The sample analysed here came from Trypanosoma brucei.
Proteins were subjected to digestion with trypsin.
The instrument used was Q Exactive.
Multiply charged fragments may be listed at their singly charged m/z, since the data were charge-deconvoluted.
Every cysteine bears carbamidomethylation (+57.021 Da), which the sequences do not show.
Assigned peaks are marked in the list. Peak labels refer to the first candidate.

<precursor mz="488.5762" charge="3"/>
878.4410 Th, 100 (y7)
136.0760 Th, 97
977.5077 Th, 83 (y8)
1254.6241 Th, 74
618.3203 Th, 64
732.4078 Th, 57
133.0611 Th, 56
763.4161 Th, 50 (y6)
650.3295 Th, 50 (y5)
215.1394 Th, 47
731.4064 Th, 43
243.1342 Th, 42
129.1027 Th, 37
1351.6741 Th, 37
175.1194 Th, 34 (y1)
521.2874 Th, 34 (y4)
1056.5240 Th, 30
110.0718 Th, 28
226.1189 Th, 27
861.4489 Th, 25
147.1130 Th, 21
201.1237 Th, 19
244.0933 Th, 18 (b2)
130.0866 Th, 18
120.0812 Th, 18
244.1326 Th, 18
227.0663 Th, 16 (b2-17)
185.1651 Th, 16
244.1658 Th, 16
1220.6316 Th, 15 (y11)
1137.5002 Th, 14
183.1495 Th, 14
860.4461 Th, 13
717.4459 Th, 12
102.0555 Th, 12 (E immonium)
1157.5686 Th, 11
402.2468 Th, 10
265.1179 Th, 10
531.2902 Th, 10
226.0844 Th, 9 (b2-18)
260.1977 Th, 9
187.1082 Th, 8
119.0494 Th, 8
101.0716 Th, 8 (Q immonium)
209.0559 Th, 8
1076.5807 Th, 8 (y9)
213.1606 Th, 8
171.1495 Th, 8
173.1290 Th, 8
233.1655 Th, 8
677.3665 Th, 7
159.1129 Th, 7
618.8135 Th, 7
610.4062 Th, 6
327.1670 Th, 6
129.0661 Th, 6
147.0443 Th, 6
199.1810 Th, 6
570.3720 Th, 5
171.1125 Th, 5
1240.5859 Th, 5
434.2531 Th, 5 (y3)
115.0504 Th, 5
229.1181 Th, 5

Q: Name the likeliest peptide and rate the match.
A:
- DQGSVVDIESMKR [high]

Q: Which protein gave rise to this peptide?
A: Phospholipase B-like (Tb05.1P6.700, Q57ZQ2), residues 454 to 466; it is shared, with other genes numbering 1.

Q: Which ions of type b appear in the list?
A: b2.

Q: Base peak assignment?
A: m/z 878.4410 is due to y7, that is, the last 7 residues (DIESMKR), charge 1+.

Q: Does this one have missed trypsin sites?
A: 1 (after K12).